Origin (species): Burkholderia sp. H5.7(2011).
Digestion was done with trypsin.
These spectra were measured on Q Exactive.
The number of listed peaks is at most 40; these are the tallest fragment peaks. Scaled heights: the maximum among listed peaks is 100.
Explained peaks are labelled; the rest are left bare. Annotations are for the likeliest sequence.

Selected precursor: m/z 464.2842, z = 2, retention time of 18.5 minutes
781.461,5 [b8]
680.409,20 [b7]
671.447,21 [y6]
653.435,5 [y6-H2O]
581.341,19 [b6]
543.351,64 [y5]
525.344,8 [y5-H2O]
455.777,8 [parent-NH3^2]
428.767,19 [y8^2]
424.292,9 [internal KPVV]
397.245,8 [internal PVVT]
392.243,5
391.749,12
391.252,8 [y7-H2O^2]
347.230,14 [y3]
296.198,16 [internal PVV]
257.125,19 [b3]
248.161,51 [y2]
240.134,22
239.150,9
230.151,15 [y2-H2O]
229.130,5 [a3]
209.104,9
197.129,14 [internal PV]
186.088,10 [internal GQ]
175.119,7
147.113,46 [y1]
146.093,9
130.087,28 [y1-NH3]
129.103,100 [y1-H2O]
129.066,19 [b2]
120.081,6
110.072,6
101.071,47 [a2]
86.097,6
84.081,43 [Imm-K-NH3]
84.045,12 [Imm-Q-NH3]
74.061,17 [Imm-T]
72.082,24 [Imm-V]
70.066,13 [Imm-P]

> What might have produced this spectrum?
AGQKPVVTK (prob. 0.99)